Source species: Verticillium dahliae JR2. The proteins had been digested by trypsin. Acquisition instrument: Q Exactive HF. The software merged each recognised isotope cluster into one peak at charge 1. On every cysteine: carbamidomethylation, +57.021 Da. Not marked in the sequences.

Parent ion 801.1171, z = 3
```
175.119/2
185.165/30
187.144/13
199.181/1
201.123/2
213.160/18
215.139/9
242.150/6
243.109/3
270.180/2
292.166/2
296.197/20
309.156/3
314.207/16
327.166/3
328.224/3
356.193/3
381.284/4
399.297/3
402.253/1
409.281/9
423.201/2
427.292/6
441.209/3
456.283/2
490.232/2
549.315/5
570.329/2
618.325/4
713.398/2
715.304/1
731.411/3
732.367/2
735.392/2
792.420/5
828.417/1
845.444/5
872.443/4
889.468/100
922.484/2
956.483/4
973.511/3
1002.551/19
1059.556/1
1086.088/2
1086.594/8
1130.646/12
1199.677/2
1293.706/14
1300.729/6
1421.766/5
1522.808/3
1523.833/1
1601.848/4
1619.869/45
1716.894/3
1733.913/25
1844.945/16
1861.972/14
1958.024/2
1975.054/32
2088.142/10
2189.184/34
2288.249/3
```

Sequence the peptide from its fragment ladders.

Precursor (3+) at m/z 801.1171: neutral mass 2400.329 Da.

y series, read from the C-terminus, starting from water plus a proton (19.018):
y1 175.119: +156.101 = R
y? 549.315: +374.196 = a gap that this step does not resolve
y? 735.392: +186.077 = W
y? 792.420: +57.028 = G
y? 889.468: +97.048 = P
y? 1002.551: +113.083 = L/I
y? 1130.646: +128.095 = K
y? 1293.706: +163.060 = Y
y? 1421.766: +128.060 = Q
y? 1522.808: +101.042 = T
y? 1619.869: +97.061 = P
y? 1733.913: +114.044 = N
y? 1861.972: +128.059 = Q
y? 1975.054: +113.082 = L/I
y? 2088.142: +113.088 = L/I
y? 2189.184: +101.042 = T
y? 2288.249: +99.065 = V
From the end of the y ladder to the whole peptide (MH+): 113.09 = L/I

b series | from N-terminus | start H+ (1.007):
b2 213.160: +212.153 = a gap that could be L/I + V
b3 314.207: +101.047 = T
b4 427.292: +113.085 = L/I

Together the steps give LVTLLQNPTQYKLPGW<374.196>R, with each open stretch written as its mass. I and L are not distinguished.

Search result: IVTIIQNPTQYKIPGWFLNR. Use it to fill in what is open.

FLN weighs 374.195, for the gap of 374.196.
The whole peptide comes to 2400.332 Da, against 2400.329 measured.

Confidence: 99%
Peak assignments: {"175.119": "y(1)", "185.165": "a(2)", "187.144": "int TI-CO", "201.123": "int VT", "213.160": "b(2)", "215.139": "int TI", "242.150": "int IQ", "243.109": "int QN", "292.166": "int YK", "296.197": "b(3)-H2O", "309.156": "int PTQ-H2O", "314.207": "b(3)", "327.166": "int PTQ", "328.224": "int TII", "356.193": "int IQN", "399.297": "a(4)", "409.281": "b(4)-H2O", "427.292": "b(4)", "441.209": "int QNPT", "456.283": "int TIIQ", "490.232": "int PTQY", "549.315": "y(4)", "618.325": "int PTQYK", "731.411": "int PTQYKI", "735.392": "y(5)", "792.420": "y(6)", "872.443": "y(7)-NH3", "889.468": "y(7)", "922.484": "y(15)-H2O 2+", "1002.551": "y(8)", "1086.088": "y(18)-H2O 2+", "1130.646": "y(9)", "1293.706": "y(10)", "1421.766": "y(11)", "1522.808": "y(12)", "1601.848": "y(13)-H2O", "1619.869": "y(13)", "1716.894": "y(14)-NH3", "1733.913": "y(14)", "1844.945": "y(15)-NH3", "1861.972": "y(15)", "1958.024": "y(16)-NH3", "1975.054": "y(16)", "2088.142": "y(17)", "2189.184": "y(18)", "2288.249": "y(19)"}